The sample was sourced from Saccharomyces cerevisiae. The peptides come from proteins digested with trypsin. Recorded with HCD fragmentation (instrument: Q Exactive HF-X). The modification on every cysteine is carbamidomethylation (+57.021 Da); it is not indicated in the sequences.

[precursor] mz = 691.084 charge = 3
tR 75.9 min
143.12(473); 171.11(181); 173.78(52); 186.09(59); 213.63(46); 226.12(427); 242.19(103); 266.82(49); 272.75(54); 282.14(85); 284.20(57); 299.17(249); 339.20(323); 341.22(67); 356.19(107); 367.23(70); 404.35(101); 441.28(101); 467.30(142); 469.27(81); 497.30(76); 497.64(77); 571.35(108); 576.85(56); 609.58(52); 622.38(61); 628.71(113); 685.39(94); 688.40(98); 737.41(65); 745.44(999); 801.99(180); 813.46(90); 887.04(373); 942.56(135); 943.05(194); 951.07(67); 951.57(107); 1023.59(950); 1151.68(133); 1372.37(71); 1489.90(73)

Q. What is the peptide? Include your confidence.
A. GIQGLLPQLKPIQNPVSLR
Estimated confidence: 0.99

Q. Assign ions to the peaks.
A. 745.44 [y13++] | 1023.59 [y9] | 143.12 [a2] | 226.12 [internal-PQ] | 887.04 [y16++] | 339.20 [internal-LPQ] | 299.17 [b3] | 171.11 [b2] | 801.99 [y14++] | 467.30 [internal-PQLK] | 942.56 [y17-NH3++] | 1151.68 [y10] | 571.35 [y5] | 356.19 [b4] | 951.57 [y17++ isotope] | 242.19 [internal-LK] | 441.28 [a5] | 688.40 [y12-NH3++] | 685.39 [y6] | 813.46 [y7] | 282.14 [b3-NH3] | 469.27 [b5] | 951.07 [y17++] | 186.09 [internal-QG] | 284.20 [internal-GLL]

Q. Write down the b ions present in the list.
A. b2, b3, b4 and b5.

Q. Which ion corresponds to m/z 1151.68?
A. The m/z 1151.68 peak is y10, meaning the last 10 residues (KPIQNPVSLR), charge 1+.

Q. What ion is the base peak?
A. The peak at m/z 745.44 is assigned to y13++, which represents the last 13 residues (PQLKPIQNPVSLR), charge 2+.